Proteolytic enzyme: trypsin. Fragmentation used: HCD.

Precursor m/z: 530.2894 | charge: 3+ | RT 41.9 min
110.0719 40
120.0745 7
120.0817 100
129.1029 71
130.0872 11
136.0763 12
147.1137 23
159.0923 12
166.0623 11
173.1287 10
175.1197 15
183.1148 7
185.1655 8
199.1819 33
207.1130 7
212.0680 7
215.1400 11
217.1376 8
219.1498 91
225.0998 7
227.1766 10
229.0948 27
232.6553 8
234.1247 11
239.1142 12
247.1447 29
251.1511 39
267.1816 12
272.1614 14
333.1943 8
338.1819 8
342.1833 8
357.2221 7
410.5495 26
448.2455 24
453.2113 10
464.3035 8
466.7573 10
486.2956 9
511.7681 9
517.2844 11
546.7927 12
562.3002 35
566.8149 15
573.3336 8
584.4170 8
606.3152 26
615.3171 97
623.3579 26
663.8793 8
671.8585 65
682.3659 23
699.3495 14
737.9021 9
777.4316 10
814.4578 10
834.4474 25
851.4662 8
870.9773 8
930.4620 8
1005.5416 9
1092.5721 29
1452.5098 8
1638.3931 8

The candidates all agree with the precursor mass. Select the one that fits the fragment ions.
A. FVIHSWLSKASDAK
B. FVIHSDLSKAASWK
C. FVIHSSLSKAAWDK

The answer is FVIHSDLSKAASWK, option B. Counting the matched b and y ions gives 7 for A, 11 for B and 7 for C.

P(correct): 99%
Fragment matches:
ion	m/z
immonium H	110.0719
immonium F	120.0817
y1-H2O+	129.1029
y1-NH3+	130.0872
y1+	147.1137
immonium W	159.0923
a2+	219.1498
internal HS	225.0998
b2+	247.1447
internal IH	251.1511
y2+	333.1943
internal IHS	338.1819
y11+++	410.5495
y12+++	448.2455
internal IHSD	453.2113
y10++	546.7927
y5+	562.3002
y11-H2O++	606.3152
y11++	615.3171
y12++	671.8585
b6+	699.3495
y7+	777.4316
y9+	1005.5416
y10+	1092.5721